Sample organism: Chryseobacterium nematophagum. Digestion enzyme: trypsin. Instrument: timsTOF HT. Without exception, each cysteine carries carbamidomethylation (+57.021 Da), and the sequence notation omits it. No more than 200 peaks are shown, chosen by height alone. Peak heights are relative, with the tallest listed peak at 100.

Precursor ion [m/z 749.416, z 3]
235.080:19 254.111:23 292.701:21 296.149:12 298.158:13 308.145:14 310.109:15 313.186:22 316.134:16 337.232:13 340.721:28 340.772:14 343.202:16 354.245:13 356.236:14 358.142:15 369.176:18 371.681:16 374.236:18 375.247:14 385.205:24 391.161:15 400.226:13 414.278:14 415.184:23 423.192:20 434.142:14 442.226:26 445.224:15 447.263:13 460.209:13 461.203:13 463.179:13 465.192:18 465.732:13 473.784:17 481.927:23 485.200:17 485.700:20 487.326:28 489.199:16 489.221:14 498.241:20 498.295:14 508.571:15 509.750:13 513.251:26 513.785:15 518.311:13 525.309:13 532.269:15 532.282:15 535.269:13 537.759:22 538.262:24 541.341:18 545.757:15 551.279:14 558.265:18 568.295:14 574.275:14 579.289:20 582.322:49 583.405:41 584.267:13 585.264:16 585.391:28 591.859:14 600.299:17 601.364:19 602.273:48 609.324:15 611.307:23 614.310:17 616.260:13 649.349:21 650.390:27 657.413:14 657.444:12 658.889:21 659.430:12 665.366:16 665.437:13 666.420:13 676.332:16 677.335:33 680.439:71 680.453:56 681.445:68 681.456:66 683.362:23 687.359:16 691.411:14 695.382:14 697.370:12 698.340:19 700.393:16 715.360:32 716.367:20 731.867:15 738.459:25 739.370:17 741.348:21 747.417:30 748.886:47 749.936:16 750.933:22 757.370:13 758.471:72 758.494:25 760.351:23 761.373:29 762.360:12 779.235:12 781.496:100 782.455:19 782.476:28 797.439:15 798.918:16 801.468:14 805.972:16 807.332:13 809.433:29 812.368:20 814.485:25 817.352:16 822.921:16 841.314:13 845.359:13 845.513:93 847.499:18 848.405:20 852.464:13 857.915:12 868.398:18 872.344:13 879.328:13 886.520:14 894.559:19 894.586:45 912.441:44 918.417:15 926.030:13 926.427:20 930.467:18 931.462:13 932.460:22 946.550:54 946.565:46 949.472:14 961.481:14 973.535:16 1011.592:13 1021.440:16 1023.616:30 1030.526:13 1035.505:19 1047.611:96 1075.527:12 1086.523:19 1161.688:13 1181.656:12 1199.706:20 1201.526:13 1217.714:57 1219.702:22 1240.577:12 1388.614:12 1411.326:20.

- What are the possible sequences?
  SDASQLLNTVGLTTSTAVLGAVK (high, 99%)

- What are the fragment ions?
  374.236 y4, 473.784 y10++, 487.326 y5, 489.199 b5, 584.267 b6-H2O, 602.273 b6, 650.390 y14-NH3++, 658.889 y14++, 698.340 b7-NH3, 715.360 b7, 716.367 b7 isotope, 758.471 y8, 812.368 b8-NH3, 845.513 y9, 912.441 b9-H2O, 930.467 b9, 946.550 y10, 1047.611 y11, 1086.523 b11, 1199.706 y13-H2O, 1217.714 y13

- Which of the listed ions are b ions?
  b5, b6, b7, b9 and b11.

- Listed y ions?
  y4, y5, y8, y9, y10, y11, y13 and y14.

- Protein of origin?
  DUF4270 family protein (D1632_15710, A0A3M7L9W1), residues 64 to 86; the same sequence is also encoded elsewhere (other genes: 1).

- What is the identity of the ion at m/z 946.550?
  The peak at m/z 946.550 is assigned to y10, which represents the last 10 residues (TSTAVLGAVK), charge 1+.